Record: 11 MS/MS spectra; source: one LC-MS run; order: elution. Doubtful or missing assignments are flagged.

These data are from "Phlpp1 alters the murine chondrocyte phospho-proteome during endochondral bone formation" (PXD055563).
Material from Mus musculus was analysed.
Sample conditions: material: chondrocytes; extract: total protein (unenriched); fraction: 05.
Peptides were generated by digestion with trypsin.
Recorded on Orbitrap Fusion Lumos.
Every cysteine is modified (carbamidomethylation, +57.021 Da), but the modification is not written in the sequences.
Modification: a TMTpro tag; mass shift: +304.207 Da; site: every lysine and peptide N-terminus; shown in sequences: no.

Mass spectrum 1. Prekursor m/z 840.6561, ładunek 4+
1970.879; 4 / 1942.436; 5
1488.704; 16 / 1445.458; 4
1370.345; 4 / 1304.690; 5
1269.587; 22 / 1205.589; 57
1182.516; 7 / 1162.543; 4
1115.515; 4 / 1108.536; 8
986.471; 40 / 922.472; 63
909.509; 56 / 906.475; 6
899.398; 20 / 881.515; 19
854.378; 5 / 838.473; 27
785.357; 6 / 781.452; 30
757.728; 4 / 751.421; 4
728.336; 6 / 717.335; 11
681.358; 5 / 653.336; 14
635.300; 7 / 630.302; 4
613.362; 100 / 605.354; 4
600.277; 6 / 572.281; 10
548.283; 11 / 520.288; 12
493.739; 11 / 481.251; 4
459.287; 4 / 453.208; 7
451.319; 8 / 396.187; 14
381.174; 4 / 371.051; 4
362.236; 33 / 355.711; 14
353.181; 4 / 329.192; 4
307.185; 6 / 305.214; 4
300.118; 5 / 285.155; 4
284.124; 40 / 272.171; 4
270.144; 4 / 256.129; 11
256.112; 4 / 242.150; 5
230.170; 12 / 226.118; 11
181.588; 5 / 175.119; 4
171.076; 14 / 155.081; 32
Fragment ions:
y1: 175.119
y2: 272.171
y3: 329.192
y6: 630.302
y7: 717.335
y10: 986.471
y10^2+: 493.739
y11: 1115.515
y13: 1269.587
y13^2+: 635.300
y15^2+: 728.336
b1: 362.236
b2: 459.287
b4: 613.362
b6: 781.452
b7: 838.473
b8: 909.509
b12: 1304.690
y7-CH4SO: 653.336
y10-CH4SO: 922.472
y12-CH4SO: 1108.536
y13-CH4SO: 1205.589
y16-CH4SO: 1488.704
a8: 881.515
internal PG: 155.081
internal P[Oxidation]G: 171.076
internal PQ: 226.118
internal P[Oxidation]GV: 270.144
internal PGE: 284.124
internal GEP[Oxidation]: 300.118
internal PGEP: 381.174
internal P[Oxidation]GPQ: 396.187
internal P[Oxidation]GPQG: 453.208
internal P[Oxidation]GPQGF: 600.277
whole tag: 305.214
Leading candidate: GPPGPAGAP[Oxidation]GPQGFQGNPGEPGEP[Oxidation]GVSGPM[Oxidation]GPR (prob. 0.60); else GPPGPAGAP[Oxidation]GPQGFQGNPGEPGEP[Oxidation]GVSGP[Oxidation]MGPR (prob. 0.05); else something unlisted (prob. 0.35)
The fragments leave the site open.

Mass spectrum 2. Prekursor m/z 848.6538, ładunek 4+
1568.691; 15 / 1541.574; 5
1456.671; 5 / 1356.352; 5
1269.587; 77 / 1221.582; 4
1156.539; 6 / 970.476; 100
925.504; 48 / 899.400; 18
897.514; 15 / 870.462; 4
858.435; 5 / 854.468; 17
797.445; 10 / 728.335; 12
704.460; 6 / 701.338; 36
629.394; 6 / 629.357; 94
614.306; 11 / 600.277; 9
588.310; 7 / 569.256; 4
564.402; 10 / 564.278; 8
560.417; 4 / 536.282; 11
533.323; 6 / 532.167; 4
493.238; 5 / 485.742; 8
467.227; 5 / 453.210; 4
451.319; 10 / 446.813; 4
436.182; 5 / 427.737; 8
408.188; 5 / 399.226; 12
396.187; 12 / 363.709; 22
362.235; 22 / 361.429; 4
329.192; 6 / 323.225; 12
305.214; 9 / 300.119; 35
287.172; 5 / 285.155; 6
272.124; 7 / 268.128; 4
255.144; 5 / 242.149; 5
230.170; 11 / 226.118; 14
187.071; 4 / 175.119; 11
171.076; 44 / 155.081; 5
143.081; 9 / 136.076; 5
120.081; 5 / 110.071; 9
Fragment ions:
y1: 175.119
y3: 329.192
y6: 614.306
y7: 701.338
y10: 970.476
y10^2+: 485.742
y12: 1156.539
y13: 1269.587
y15^2+: 728.335
y16: 1568.691
b1: 362.235
b4: 629.357
b6: 797.445
b7: 854.468
b8: 925.504
y2-NH3: 255.144
a8: 897.514
internal P[Oxidation]G-CO: 143.081
internal GP: 155.081
internal P[Oxidation]G: 171.076
internal GE: 187.071
internal PQ: 226.118
internal PP[Oxidation]G: 268.128
internal P[Oxidation]GE: 300.119
internal P[Oxidation]GPQ: 396.187
internal P[Oxidation]GPQG: 453.210
internal P[Oxidation]GPAGA: 467.227
internal PP[Oxidation]GPAG: 493.238
internal P[Oxidation]GEP[Oxidation]GV: 569.256
internal P[Oxidation]GPQGF: 600.277
immonium F: 120.081
whole tag: 305.214
Leading candidate: GPP[Oxidation]GPAGAP[Oxidation]GPQGFQGNP[Oxidation]GEP[Oxidation]GEP[Oxidation]GVSGPMGPR (prob. 0.35); else something unlisted (prob. 0.65)

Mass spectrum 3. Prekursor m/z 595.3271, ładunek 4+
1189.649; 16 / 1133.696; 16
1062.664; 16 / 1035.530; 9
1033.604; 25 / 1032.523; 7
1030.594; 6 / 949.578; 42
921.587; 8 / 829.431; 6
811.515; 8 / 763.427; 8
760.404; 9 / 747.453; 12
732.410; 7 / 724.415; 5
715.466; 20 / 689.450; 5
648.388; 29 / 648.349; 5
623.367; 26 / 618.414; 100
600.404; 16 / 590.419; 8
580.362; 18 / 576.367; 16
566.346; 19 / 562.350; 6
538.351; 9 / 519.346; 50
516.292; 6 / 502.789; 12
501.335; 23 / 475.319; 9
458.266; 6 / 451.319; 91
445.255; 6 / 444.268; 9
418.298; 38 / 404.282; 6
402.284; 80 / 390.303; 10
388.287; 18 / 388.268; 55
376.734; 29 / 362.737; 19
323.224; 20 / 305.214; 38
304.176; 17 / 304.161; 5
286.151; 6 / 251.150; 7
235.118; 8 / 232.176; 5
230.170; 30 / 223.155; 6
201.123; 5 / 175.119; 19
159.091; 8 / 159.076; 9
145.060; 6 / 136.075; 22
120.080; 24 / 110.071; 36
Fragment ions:
y1: 451.319
y2: 566.346
y3: 623.367
y4: 724.415
b1: 418.298
b2: 519.346
b3: 618.414
b4: 715.466
b6: 949.578
b7: 1062.664
b8: 1133.696
y5-H2O: 763.427
b2-H2O: 501.335
b3-H2O: 600.404
a1: 390.303
a3: 590.419
a6: 921.587
precursor^2+: 1189.649
internal GT: 159.076
internal TV: 201.123
internal HL-CO: 223.155
internal PH: 235.118
internal HL: 251.150
internal PPHL: 445.255
internal PPHLA: 516.292
immonium H: 110.071
immonium Y: 136.075
whole tag: 305.214
Leading candidate: ITVPPHLAYGEN[Deamidated]GTGDK (prob. 0.90)
Calculated monoisotopic mass: 2377.2775 Da
Bond coverage: 11 of 16
Source protein: Peptidyl-prolyl cis-trans isomerase FKBP10 (Fkbp10, Q61576)
Protein positions: 340-356

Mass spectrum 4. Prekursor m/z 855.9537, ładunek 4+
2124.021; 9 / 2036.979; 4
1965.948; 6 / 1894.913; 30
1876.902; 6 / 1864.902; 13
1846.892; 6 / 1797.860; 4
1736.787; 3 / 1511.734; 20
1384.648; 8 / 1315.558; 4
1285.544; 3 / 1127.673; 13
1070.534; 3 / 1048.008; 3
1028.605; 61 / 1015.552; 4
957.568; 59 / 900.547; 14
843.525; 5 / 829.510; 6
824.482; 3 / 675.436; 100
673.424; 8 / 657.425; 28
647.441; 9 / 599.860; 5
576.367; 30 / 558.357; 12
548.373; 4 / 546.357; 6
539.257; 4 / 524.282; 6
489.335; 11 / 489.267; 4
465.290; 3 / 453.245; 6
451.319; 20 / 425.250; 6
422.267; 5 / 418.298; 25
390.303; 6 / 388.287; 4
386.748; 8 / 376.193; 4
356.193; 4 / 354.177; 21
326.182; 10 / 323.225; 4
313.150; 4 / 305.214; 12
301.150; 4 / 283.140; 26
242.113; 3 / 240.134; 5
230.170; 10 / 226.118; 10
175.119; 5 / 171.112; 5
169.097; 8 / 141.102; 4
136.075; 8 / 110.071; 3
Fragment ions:
y1: 451.319
y13: 1511.734
y17: 1797.860
y18: 1894.913
y19: 1965.948
y20: 2036.979
y21: 2124.021
b1: 418.298
b2: 489.335
b3: 576.367
b4: 675.436
b6: 843.525
b7: 900.547
b8: 957.568
b9: 1028.605
b10: 1127.673
y18-H2O: 1876.902
b3-H2O: 558.357
b4-H2O: 657.425
a1: 390.303
a3: 548.373
a4: 647.441
internal PA-CO: 141.102
internal PA: 169.097
internal AV: 171.112
internal PAG: 226.118
internal AAP: 240.134
internal PGS: 242.113
internal PAGG: 283.140
internal APGS: 313.150
internal PAGGA: 354.177
internal PAGGAV: 453.245
whole tag: 305.214
Leading candidate: LASVPAGGAVAVSAAPGSAAPAAGSAPAAAEEK + a calcium ion in place of two protons (+37.947 Da) (site open) (prob. 0.90)

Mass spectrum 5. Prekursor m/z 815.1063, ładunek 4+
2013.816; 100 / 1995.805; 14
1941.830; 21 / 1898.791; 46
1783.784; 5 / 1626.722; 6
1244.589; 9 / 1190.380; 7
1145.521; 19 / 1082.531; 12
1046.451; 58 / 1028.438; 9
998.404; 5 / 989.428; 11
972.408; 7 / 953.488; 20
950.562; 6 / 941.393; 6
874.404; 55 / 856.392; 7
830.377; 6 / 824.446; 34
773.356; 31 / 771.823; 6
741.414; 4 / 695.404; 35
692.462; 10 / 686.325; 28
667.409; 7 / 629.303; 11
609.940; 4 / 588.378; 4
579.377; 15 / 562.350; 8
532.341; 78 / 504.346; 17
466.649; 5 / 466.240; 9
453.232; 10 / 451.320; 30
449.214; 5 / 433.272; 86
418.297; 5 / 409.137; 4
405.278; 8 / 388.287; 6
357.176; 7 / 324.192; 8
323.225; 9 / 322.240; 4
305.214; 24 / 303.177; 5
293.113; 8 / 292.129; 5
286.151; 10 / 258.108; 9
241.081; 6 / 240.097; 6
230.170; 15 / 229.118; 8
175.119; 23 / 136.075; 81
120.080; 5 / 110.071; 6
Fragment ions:
y1: 175.119
y2: 303.177
y3: 466.240
y4: 629.303
y5: 686.325
y6: 773.356
y7: 874.404
y8: 989.428
y9: 1046.451
y10: 1145.521
y11: 1244.589
b1: 433.272
b2: 532.341
b3: 695.404
b4: 824.446
b5: 953.488
b6: 1082.531
b13: 1898.791
b14: 2013.816
y2-NH3: 286.151
y3-NH3: 449.214
y7-H2O: 856.392
y8-NH3: 972.408
y9-H2O: 1028.438
y18-NH3^2+: 998.404
b14-H2O: 1995.805
a1: 405.278
a2: 504.346
a3: 667.409
internal YQ: 292.129
internal YE: 293.113
immonium Y: 136.075
whole tag: 305.214
Leading candidate: QVYEEEYGSNLEDDVVGDTSGYYQR with a calcium ion in place of two protons (+37.947 Da); the site is not settled (prob. 0.90)
Source protein: Annexin A5 (Anxa5, P48036)
Protein positions: 125-149

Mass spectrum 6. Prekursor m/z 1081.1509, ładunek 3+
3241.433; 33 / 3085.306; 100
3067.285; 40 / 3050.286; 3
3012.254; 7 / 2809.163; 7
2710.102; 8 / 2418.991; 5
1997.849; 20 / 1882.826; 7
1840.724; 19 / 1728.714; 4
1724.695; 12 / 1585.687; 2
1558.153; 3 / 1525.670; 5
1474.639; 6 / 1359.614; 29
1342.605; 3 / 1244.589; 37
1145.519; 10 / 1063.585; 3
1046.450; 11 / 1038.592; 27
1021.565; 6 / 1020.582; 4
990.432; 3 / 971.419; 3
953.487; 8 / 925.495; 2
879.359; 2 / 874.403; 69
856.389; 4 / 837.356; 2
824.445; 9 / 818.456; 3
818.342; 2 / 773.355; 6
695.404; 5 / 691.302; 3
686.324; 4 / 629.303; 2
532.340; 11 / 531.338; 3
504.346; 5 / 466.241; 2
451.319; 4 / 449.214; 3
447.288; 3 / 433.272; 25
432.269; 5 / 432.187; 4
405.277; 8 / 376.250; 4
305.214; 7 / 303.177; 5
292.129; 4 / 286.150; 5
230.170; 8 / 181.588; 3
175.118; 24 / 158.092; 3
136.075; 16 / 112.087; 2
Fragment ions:
y1: 175.118
y2: 303.177
y3: 466.241
y4: 629.303
y5: 686.324
y6: 773.355
y7: 874.403
y9: 1046.450
y10: 1145.519
y11: 1244.589
y12: 1359.614
y13: 1474.639
y23: 2710.102
y24: 2809.163
b1: 433.272
b2: 532.340
b3: 695.404
b4: 824.445
b5: 953.487
b10: 1525.670
b13: 1882.826
b14: 1997.849
y1-NH3: 158.092
y2-NH3: 286.150
y3-NH3: 449.214
y7-H2O: 856.389
y8-H2O: 971.419
b24-NH3: 3050.286
a1: 405.277
a2: 504.346
a5: 925.495
precursor: 3241.433
internal YQ: 292.129
immonium R-NH3: 112.087
immonium Y: 136.075
whole tag: 305.214
Leading candidate: QVYEEEYGSNLEDDVVGDTSGYYQR plus a sodium ion in place of a proton (+21.982 Da), site not determined (prob. 0.90)
Source protein: Annexin A5 (Anxa5, P48036)
Protein positions: 125-149

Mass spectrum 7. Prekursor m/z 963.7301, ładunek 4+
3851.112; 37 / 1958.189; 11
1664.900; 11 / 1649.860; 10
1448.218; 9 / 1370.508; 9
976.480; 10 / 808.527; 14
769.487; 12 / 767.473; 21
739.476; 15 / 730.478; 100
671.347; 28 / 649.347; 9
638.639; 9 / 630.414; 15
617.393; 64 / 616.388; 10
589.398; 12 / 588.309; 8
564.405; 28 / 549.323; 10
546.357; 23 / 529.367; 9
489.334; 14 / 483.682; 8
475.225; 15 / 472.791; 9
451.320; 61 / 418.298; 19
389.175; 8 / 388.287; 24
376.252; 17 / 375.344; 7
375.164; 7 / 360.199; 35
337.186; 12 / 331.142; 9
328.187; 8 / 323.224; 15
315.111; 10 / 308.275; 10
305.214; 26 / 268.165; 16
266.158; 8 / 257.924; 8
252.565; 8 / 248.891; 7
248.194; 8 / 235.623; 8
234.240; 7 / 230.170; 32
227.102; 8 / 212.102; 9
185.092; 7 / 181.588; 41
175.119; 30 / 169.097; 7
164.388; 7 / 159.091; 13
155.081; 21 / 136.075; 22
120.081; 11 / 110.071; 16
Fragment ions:
y1: 175.119
y3: 360.199
y4: 475.225
y6: 671.347
y12: 1649.860
b1: 376.252
b2: 489.334
b3: 546.357
b4: 617.393
b5: 730.478
a4: 589.398
internal PGL: 268.165
internal LVD: 328.187
internal GLC: 331.142
immonium W: 159.091
whole tag: 305.214
Leading candidate: ALGALVDSCAPGLCPDWDSWDASKPVN[Deamidated]NAR (prob. 0.90)
Calculated monoisotopic mass: 3850.8904 Da
Bond coverage: 10 of 29
Source protein: Filamin-A (Flna, Q8BTM8)
Protein positions: 197-226

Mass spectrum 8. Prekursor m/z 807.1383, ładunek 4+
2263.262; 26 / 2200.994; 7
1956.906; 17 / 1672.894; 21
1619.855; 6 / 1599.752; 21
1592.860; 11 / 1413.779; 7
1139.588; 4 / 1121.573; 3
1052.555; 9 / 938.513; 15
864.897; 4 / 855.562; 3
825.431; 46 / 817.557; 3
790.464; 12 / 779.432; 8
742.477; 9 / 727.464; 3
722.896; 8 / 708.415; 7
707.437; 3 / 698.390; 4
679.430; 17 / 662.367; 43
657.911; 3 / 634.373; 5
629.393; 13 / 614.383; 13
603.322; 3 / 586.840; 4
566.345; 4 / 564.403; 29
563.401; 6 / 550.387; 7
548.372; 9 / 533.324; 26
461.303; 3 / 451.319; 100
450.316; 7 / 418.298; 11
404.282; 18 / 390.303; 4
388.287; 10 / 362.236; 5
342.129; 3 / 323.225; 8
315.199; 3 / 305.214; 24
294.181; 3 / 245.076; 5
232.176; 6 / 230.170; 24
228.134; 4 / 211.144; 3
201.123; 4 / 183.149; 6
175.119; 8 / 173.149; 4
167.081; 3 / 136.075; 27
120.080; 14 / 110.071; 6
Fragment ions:
y1: 451.319
y2: 564.403
y3: 679.430
b1: 418.298
b2: 533.324
b3: 662.367
b4: 825.431
b5: 938.513
b6: 1052.555
b7: 1139.588
b11: 1599.752
b14: 1956.906
y4-H2O: 790.464
b7-H2O: 1121.573
a1: 390.303
a3: 634.373
internal PL-CO: 183.149
internal PL: 211.144
internal LN: 228.134
internal DE: 245.076
immonium Y: 136.075
whole tag: 305.214
Leading candidate: LDEYLNSPLPDEIDENSMEDIK with a calcium ion in place of two protons (+37.947 Da); the site is not settled (prob. 0.90)
Source protein: Chloride intracellular channel protein 4 (Clic4, Q9QYB1)
Protein positions: 151-172

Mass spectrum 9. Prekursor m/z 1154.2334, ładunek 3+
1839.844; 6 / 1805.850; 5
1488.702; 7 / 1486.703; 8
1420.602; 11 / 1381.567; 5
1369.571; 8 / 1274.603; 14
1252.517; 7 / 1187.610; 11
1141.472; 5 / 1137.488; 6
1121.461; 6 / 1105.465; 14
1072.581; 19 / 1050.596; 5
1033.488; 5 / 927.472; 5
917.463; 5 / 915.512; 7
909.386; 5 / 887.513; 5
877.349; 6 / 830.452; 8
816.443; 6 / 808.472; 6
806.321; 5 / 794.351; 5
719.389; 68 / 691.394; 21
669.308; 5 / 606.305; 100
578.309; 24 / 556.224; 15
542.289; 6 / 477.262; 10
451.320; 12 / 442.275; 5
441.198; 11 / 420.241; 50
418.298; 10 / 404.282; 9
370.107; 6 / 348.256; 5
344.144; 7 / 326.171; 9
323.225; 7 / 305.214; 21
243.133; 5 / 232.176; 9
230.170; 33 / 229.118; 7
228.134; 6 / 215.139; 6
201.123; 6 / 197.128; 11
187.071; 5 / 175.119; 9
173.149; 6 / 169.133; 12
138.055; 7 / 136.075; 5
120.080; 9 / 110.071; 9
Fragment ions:
y4: 830.452
y6: 1072.581
y7: 1187.610
b1: 420.241
b2: 477.262
b3: 606.305
b4: 719.389
b5: 816.443
b6: 915.512
b9: 1274.603
y2-H2O: 243.133
a3: 578.309
a4: 691.394
a6: 887.513
internal PV-CO: 169.133
internal GE: 187.071
internal PV: 197.128
internal LS: 201.123
internal VE: 229.118
internal PVE: 326.171
internal VED: 344.144
internal PVED: 441.198
internal PVEDD: 556.224
internal PVEDDI: 669.308
whole tag: 305.214
Leading candidate: DGELPVEDDIDLSDVELDDLEKDEL plus a sodium ion in place of a proton (+21.982 Da), site not determined (prob. 0.40); else something unlisted (prob. 0.60)

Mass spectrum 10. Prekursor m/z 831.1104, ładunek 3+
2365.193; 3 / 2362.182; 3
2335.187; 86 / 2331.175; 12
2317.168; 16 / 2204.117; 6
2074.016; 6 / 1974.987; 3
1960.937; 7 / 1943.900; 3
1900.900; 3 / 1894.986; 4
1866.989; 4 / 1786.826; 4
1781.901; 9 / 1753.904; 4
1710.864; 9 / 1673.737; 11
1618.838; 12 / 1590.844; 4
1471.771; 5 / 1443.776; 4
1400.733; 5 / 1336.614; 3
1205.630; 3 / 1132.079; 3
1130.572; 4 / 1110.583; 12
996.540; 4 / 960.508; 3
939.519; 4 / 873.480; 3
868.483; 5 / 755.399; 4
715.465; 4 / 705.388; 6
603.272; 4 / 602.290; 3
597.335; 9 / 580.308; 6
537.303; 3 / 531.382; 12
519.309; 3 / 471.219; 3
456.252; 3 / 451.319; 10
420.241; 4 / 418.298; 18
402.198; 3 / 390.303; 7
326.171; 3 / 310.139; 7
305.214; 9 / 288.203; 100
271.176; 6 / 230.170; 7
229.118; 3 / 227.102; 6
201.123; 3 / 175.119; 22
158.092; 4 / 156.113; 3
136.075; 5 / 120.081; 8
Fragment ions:
y1: 175.119
y2: 288.203
y5: 597.335
y7: 873.480
y10: 1205.630
y17: 1960.937
y18: 2074.016
b1: 418.298
b2: 531.382
b4: 715.465
b10: 1400.733
b11: 1471.771
b12: 1618.838
b13: 1781.901
b14: 1894.986
b17: 2204.117
y1-NH3: 158.092
y2-NH3: 271.176
y5-NH3: 580.308
y17-NH3: 1943.900
a1: 390.303
a11: 1443.776
a12: 1590.844
a13: 1753.904
a14: 1866.989
internal DL-CO: 201.123
internal DL: 229.118
internal PPD: 310.139
internal PDL: 326.171
immonium F: 120.081
immonium Y: 136.075
whole tag: 305.214
Leading candidate: LLPSFVSSENAFYLPPDLR + a sodium ion in place of a proton (+21.982 Da) (site open) (prob. 0.90)
Source protein: Collagen alpha-3(VI) chain (Col6a3, E9PWQ3)
Protein positions: 2812-2830

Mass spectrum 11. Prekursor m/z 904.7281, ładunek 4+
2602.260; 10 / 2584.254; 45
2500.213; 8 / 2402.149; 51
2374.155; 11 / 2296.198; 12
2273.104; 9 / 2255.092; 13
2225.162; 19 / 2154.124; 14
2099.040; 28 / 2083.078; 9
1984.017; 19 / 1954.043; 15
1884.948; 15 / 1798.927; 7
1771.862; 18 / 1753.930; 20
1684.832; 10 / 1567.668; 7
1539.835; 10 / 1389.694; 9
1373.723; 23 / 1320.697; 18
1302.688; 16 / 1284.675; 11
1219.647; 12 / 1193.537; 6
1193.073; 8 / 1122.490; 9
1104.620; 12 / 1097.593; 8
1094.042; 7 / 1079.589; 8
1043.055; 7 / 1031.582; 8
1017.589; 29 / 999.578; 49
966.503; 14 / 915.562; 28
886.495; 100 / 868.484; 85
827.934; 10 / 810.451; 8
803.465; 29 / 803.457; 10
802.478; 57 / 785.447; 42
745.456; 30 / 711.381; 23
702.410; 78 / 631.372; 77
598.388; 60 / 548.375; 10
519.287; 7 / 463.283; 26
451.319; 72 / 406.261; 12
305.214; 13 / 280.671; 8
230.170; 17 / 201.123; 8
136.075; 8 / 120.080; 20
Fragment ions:
y1: 451.319
y2: 598.388
y3: 745.456
y4: 802.478
y5: 915.562
y16: 2083.078
y17: 2154.124
y18: 2225.162
y19: 2296.198
b1: 406.261
b2: 463.283
b4: 631.372
b5: 702.410
b6: 803.457
b8: 1017.589
b9: 1104.620
b10: 1219.647
b11: 1320.697
b15: 1684.832
b16: 1771.862
b17: 1884.948
b18: 1984.017
b19: 2099.040
b21: 2273.104
b22: 2402.149
b24: 2602.260
b6-H2O: 785.447
b7-H2O: 886.495
b8-H2O: 999.578
b11-H2O: 1302.688
b12-H2O: 1373.723
b21-H2O: 2255.092
b24-H2O: 2584.254
a22: 2374.155
internal LS: 201.123
immonium F: 120.080
whole tag: 305.214
Leading candidate: TGPAATTLSDTAAAESLVDSSEVTVIGFFK + a sodium ion in place of a proton (+21.982 Da) (site open) (prob. 0.90)
Source protein: Protein disulfide-isomerase (P4hb, P09103)
Protein positions: 135-164